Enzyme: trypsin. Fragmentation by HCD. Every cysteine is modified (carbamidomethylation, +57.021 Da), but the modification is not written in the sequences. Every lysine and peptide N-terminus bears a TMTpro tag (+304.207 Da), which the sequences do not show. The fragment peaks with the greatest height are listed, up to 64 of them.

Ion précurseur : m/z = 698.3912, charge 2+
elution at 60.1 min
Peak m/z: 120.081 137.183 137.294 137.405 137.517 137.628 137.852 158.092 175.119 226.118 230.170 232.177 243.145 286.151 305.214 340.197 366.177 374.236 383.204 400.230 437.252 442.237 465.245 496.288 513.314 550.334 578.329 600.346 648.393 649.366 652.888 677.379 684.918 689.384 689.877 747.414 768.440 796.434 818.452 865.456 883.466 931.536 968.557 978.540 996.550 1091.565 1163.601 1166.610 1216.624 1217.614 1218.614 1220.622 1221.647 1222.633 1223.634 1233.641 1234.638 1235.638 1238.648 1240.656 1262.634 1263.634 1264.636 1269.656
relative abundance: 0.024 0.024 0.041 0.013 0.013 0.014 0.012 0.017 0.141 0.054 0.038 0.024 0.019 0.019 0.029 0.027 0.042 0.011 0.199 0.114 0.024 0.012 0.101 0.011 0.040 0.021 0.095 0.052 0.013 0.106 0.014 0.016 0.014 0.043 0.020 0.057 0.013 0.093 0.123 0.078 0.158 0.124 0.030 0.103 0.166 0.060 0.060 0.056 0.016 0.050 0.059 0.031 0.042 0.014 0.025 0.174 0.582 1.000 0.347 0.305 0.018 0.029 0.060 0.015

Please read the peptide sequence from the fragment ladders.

The precursor at m/z 698.3912 with charge 2+ has a neutral mass of 1394.768 Da.

Start at 19.018 (water plus a proton) and follow the y series from the C-terminus:
y1 175.119: +156.101 = R
y3 400.230: +225.111 = tentatively P + Q, order unknown
y4 513.314: +113.084 = L/I
y5 600.346: +87.032 = S
y6 747.414: +147.068 = F
y7 818.452: +71.038 = A
y8 931.536: +113.084 = L/I
End of the y ladder to MH+: 464.24 = C(+57.02) with the terminal +304.21

b series, N-terminal end first, starting from the mass of a proton (1.007):
b1 465.245: +464.238 = C(+57.02) with the terminal +304.21
b2 578.329: +113.084 = L/I
b3 649.366: +71.037 = A
b4 796.434: +147.068 = F
b5 883.466: +87.032 = S
b6 996.550: +113.084 = L/I
Delta mass, final b ion to full peptide (MH+ minus water): 381.21 = a gap (residues unknown)

Sequence with mass gaps: CLAFSL{225.111}R. L = Leu or Ile.

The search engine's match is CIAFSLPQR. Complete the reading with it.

225.111 Da is PQ, whose residues add up to 225.111.
The whole peptide comes to 1394.766 Da, against 1394.768 measured.

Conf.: 0.99
Ions assigned:
  383.204 y3-17
  996.550 b6
  883.466 b5
  175.119 y1
  931.536 y8
  818.452 y7
  400.230 y3
  649.366 b3
  978.540 b6-18
  465.245 b1
  578.329 b2
  796.434 b4
  865.456 b5-18
  747.414 y6
  600.346 y5
  689.384 precursor-18^2
  513.314 y4
  968.557 a6
  305.214 intact tag
  120.081 immonium F
  437.252 a1
  550.334 a2
  689.877 precursor-17^2
  286.151 y2-17
  158.092 y1-17
  768.440 a4
  496.288 y4-17